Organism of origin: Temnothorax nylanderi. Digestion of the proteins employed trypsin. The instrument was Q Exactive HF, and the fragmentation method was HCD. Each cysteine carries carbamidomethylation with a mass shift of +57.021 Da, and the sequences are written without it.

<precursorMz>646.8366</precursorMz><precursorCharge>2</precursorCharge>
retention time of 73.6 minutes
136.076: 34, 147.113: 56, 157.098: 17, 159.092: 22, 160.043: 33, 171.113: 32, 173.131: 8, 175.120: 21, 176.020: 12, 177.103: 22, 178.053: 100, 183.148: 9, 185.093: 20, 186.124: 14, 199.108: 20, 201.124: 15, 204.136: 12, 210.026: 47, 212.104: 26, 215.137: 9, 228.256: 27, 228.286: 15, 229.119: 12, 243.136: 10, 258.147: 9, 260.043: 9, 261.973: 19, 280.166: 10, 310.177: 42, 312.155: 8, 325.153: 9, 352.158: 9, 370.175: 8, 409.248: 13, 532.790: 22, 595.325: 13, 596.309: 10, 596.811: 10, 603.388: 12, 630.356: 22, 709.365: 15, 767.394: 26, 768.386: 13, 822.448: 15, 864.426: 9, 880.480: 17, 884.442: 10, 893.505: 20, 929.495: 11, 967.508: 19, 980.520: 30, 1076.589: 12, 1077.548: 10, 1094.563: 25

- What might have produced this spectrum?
  #1 TPNSAINWVYK, probability 99%

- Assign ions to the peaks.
  147.113,y1
310.177,y2
409.248,y3
595.325,y4
709.365,y5
822.448,y6
893.505,y7
980.520,y8
1094.563,y9
596.309,y10(2+)
199.108,b2
884.442,b8
1077.548,y9-17
171.113,a2
370.175,int(PNSA)
136.076,Imm-Y
159.092,Imm-W
596.811,y10(2+) 13C

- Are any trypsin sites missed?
  No missed cleavages.

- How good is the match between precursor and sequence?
  The expected m/z is 646.8353, making the error +2.0 ppm.

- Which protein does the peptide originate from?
  Neprilysin-like (LOC112455525, A0A6J1PVN0, Temnothorax curvispinosus), residues 528 to 538; it is shared, with other genes numbering 4.